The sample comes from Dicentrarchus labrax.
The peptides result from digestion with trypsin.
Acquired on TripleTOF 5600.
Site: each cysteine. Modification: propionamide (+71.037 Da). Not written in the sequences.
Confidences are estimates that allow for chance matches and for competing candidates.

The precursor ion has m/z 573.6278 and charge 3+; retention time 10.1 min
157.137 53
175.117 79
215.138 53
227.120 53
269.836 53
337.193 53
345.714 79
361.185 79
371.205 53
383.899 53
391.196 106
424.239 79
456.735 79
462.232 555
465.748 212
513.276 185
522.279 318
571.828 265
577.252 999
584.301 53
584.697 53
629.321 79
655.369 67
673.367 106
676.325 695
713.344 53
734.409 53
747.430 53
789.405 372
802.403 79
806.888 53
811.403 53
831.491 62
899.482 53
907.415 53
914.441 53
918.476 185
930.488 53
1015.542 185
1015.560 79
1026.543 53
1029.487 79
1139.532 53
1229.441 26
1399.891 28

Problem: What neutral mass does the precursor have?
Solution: The calculation (m/z − 1.00728) × 3 returns 1717.862 Da.

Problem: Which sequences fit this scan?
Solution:
1. SRKTAEQELVDASER [very high, 99%]

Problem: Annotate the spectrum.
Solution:
- y1, 175.117
- y3, 391.196
- y4, 462.232
- y5, 577.252
- y6, 676.325
- y7, 789.405
- b6, 673.367
- b9++, 522.279
- b11++, 629.321
- y9-NH3, 1029.487
- b8-H2O++, 456.735
- b9-H2O++, 513.276